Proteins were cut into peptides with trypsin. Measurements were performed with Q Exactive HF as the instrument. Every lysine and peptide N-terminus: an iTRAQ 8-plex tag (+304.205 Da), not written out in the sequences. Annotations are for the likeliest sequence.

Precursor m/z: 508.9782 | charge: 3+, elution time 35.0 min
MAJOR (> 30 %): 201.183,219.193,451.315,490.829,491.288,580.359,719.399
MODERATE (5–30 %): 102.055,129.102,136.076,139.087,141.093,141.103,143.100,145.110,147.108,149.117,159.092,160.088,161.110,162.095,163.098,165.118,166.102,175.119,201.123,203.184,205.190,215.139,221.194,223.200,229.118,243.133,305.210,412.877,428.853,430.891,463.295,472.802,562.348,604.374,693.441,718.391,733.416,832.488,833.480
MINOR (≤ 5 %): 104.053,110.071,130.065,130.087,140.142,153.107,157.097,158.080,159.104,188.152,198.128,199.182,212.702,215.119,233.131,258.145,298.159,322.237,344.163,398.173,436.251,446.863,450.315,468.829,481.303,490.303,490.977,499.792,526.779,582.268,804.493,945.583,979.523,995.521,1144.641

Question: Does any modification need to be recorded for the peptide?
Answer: No, none.

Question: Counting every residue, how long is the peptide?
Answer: 7 residues long.

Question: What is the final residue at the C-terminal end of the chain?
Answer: That is lysine (K).

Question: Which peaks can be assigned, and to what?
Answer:
451.315: y1
580.359: y2
693.441: y3
491.288: b1
604.374: b2
719.399: b3
832.488: b4
945.583: b5
562.348: y2-H2O
463.295: a1
804.493: a4
102.055: imm. E
159.092: imm. W
305.210: intact tag

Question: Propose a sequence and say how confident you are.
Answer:
  WLDIIEK	98%

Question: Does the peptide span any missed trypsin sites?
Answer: Count: 0.

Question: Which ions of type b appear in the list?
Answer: b1, b2, b3, b4 and b5.

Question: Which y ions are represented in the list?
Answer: y1, y2 and y3.

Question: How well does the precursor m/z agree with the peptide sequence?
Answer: Error -3.0 ppm vs. calculated m/z 508.9797.